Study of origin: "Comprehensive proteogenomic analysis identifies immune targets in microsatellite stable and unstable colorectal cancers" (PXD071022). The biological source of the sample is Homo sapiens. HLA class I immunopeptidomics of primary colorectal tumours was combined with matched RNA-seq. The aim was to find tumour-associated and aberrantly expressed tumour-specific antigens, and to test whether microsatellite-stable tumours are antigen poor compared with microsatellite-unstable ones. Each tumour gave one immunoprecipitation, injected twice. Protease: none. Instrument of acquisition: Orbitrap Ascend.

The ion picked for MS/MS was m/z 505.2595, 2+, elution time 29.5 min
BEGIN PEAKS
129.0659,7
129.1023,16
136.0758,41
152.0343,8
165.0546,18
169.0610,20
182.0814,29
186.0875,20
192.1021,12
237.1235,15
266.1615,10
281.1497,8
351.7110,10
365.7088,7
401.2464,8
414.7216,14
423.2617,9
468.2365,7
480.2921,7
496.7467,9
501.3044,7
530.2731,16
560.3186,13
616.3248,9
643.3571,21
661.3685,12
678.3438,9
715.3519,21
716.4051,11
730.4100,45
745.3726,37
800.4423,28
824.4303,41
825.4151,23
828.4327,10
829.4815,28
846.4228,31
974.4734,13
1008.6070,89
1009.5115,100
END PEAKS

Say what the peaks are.
136.0758 immonium Y, 169.0610 b2-NH3, 182.0814 y1, 186.0875 b2, 414.7216 b7++, 423.2617 y3, 468.2365 y7-NH3++, 480.2921 internal-THKI, 496.7467 precursor-NH3++, 530.2731 internal-YTHK, 560.3186 y4, 643.3571 y5-H2O, 661.3685 y5, 715.3519 b6, 800.4423 a7, 824.4303 y6, 828.4327 b7, 1009.5115 precursor

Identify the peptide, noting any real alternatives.
GQYTHKIY, 99%

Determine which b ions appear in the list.
b2, b6 and b7.

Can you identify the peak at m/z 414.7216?
The peak at m/z 414.7216 comes from b7++, that is, the first 7 residues (GQYTHKI), charge 2+.

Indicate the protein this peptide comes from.
Phosphatidylinositol transfer protein beta isoform (PITPNB, P48739), residues 55 to 62; it is shared, with other genes numbering 1.

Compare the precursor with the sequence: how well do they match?
By calculation the m/z is 505.2587, which means an error of +1.6 ppm.